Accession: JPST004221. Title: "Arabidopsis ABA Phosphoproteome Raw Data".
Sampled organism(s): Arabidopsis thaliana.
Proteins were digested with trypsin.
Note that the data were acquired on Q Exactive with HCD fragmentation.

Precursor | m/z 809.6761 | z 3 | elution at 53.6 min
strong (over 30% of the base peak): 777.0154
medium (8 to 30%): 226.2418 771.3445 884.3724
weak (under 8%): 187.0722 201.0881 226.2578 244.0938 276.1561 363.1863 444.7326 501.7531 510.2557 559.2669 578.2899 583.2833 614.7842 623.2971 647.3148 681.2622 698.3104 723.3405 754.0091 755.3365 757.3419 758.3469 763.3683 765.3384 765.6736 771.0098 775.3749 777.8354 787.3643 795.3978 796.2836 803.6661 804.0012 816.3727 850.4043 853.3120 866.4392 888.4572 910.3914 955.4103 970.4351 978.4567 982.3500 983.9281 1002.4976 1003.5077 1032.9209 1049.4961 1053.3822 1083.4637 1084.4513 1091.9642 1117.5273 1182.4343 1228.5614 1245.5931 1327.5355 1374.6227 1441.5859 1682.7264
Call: S[Phospho]RDLEDGEAEQDNLQHFSEK
Probability: 99%
Lower-ranked matches: none in contention
PTMs: phosphorylation on S1
Chemical formula: C96H148N29O43P
Theoretical neutral mass: 2426.0023 Da
Precursor mass error: +1.7 ppm
Intensity explained: 82%
Bonds covered: 15 of 19
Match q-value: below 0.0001
Precursor neutral mass: 2426.006 Da
Stretches of unproven order: R2-E5, E19-K20
Labelled peaks: prec-H3PO4+++ (777.0154) | b8-H3PO4 (884.3724) | y5 (647.3148) | b9-H3PO4 (955.4103) | b10-H3PO4 (1084.4513) | prec-NH3+++ (804.0012) | y9 (1117.5273) | y3 (363.1863) | y4 (510.2557) | y6 (775.3749) | b6-H3PO4 (698.3104) | b8 (982.3500) | y8++ (501.7531) | y10 (1245.5931) | b7-H3PO4 (755.3365) | b9 (1053.3822) | b16-H3PO4++ (910.3914) | y12++ (723.3405) | y8 M+1 (1003.5077) | b14-H3PO4++ (777.8354) | y7 (888.4572) | b19-H3PO4++ (1091.9642) | y6-NH3 (758.3469) | int GE (187.0722) | y10++ (623.2971) | y8 (1002.4976) | b5-H3PO4 (583.2833) | y10-NH3 (1228.5614) | y11 (1374.6227) | b12-H3PO4 (1327.5355) | int EA (201.0881) | y10-NH3++ (614.7842) | int QD (244.0938) | y14++ (816.3727) | prec-H2O+++ (803.6661) | b10 (1182.4343) | b17++ (1032.9209) | b7 (853.3120) | y19+++ (754.0091) | b13-H3PO4 (1441.5859) | b17-H3PO4++ (983.9281) | y7++ (444.7326) | b6 (796.2836) | y9++ (559.2669) | b5 (681.2622) | b15-H3PO4 (1682.7264) | y2 (276.1561)